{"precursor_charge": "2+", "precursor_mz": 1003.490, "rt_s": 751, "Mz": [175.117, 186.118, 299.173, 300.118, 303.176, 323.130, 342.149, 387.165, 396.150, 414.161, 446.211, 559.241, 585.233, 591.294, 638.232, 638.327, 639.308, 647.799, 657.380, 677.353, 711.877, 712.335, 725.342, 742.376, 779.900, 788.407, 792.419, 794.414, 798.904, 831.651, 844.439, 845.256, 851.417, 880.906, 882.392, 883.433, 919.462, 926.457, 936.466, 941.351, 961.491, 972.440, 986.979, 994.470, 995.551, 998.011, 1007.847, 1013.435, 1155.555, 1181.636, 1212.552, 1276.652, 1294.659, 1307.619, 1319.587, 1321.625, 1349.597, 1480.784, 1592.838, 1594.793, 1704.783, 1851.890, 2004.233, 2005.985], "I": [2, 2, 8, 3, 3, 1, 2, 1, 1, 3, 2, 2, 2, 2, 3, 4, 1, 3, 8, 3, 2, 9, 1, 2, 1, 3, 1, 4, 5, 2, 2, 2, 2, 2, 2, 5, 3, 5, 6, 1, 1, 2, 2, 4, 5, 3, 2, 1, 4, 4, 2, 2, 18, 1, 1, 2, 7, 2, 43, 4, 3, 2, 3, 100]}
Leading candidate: unassigned
Neutral mass: 2004.965 Da

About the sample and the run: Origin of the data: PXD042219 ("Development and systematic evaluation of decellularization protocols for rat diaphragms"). The specimen is from Rattus norvegicus. Cleaved with trypsin. The instrument was impact II.